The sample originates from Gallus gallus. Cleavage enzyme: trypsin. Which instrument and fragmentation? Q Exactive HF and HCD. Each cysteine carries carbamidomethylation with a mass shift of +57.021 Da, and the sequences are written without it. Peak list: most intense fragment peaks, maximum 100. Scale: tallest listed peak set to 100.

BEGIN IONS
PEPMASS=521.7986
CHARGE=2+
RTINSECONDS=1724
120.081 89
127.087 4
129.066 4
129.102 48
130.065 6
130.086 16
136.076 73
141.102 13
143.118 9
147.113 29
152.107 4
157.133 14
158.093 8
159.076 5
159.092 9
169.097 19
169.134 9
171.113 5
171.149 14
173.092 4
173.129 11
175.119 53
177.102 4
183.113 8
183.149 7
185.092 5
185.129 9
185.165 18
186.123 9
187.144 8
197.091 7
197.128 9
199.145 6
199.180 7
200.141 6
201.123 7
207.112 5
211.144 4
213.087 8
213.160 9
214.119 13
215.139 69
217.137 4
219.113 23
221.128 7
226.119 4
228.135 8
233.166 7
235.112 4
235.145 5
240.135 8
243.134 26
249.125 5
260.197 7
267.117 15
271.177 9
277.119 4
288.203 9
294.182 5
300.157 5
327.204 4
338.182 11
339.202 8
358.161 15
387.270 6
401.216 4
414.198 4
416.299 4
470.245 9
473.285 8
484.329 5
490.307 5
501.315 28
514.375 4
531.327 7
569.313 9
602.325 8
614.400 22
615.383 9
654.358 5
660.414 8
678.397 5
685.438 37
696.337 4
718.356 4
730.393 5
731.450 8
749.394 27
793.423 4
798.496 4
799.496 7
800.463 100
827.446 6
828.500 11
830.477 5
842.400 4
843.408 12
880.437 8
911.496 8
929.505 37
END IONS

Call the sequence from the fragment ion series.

For precursor m/z 521.7986 and charge 2+: neutral mass 1041.583 Da.

With water plus a proton (19.018) as the starting point, the y ladder from the C-terminus reads:
y1 175.119: +156.101 = R
y2 288.203: +113.084 = L/I
y3 387.270: +99.067 = V
y4 501.315: +114.045 = N
y5 614.400: +113.085 = L/I
y6 685.438: +71.038 = A
y7 800.463: +115.025 = D
y8 929.505: +129.042 = E
Subtract the last y ion from the whole peptide (MH+): 113.08 = L/I

b ladder (N-terminus first), start = proton (1.007):
b2 243.134: +242.127 = a gap (could be E + L/I, or K + N, in either order)
b3 358.161: +115.027 = D

Assigned peptide LEDAINVLR, theoretical mass 1041.582 Da. The masses do not tell L from I, so that choice is not read from the ladders.

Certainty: secure
Explained peaks:
175.119 → y1
288.203 → y2
387.270 → y3
501.315 → y4
614.400 → y5
685.438 → y6
800.463 → y7
929.505 → y8
243.134 → b2
358.161 → b3
158.093 → y1-NH3
271.177 → y2-NH3
911.496 → y8-H2O
215.139 → a2
300.157 → internal DAI
327.204 → internal INV
414.198 → internal DAIN